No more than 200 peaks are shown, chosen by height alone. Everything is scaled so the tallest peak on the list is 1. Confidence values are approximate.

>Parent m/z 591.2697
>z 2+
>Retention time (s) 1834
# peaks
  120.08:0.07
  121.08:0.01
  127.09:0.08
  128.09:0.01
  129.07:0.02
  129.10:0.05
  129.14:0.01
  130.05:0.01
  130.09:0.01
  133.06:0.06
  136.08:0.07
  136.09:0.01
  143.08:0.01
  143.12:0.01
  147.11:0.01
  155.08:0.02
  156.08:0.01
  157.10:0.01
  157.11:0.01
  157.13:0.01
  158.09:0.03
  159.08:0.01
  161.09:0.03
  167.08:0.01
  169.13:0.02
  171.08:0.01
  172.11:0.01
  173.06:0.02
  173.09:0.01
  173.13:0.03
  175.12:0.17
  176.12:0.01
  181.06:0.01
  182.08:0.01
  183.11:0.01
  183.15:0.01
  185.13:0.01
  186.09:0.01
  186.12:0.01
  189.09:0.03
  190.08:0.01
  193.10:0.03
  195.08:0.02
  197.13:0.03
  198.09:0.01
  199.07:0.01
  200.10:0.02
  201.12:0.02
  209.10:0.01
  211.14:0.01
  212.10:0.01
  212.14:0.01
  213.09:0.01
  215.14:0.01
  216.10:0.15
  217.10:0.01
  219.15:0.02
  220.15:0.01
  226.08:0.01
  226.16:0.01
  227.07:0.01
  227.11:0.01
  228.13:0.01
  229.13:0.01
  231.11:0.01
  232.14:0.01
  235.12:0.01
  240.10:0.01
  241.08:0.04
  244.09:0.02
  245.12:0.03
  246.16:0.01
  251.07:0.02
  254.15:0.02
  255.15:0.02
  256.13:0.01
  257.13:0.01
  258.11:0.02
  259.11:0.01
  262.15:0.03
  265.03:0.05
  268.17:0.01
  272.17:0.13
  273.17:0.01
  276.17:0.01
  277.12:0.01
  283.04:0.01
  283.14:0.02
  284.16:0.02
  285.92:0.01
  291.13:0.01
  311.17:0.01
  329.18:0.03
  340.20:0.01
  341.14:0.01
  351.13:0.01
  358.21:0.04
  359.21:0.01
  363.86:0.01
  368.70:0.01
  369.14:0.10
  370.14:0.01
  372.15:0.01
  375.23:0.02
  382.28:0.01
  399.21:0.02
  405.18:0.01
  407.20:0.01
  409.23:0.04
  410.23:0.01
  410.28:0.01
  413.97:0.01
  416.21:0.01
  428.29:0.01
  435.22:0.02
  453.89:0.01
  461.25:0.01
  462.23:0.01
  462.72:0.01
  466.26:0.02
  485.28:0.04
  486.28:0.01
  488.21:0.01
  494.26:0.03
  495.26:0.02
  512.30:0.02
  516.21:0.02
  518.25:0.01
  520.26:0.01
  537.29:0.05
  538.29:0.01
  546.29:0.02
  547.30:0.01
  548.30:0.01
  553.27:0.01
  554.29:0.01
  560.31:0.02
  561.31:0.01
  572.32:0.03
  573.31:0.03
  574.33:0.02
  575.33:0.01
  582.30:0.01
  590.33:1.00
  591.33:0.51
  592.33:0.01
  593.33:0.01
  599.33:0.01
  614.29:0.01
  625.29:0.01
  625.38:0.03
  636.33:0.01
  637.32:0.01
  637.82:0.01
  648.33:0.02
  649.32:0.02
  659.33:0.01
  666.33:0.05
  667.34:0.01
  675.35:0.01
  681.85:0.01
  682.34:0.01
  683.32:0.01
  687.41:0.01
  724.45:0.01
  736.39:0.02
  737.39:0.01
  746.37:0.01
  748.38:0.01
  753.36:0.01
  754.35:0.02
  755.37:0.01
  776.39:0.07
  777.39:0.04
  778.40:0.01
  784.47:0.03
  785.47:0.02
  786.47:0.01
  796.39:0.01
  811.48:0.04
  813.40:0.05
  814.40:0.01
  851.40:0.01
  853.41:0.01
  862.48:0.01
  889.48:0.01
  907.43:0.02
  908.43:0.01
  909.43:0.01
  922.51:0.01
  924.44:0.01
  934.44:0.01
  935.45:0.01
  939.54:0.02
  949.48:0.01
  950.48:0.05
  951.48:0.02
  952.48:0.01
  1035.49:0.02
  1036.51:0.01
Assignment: [Gln->pyro-Glu]-QEQFEQHPR
Certainty: high, 99%
Formula: C51H72N16O17 | Monoisotopic mass: 1180.5261 Da | Error: -1.1 ppm | Explained intensity: 18% | Bond coverage: 7 of 8 | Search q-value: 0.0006 | Species: Salpingoeca rosetta | Residues the ladder does not order: Q1-E2
Ions assigned: 175.12 y1 | 272.17 y2 | 369.14 b3 | 120.08 imm. F | 666.33 y5 | 537.29 y4 | 813.40 y6 | 409.23 y3 | 241.08 b2 | 158.09 y1-NH3 | 648.33 y5-H2O | 255.15 y2-NH3 | 516.21 b4 | 814.40 y6 13C | 667.34 y5 13C | 213.09 a2 | 520.26 y4-NH3 | 462.72 y7-NH3^2 | 273.17 y2 13C | 924.44 y7-NH3 | 370.14 b3 13C | 176.12 y1 13C | 157.11 y1-H2O | 405.18 internal-EQF | 462.23 y7-H2O^2 | 341.14 a3 | 407.20 y6^2 | 351.13 b3-H2O | 121.08 imm. F 13C

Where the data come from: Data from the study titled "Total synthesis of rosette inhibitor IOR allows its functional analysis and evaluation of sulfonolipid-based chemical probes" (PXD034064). Digestion of the proteins employed trypsin.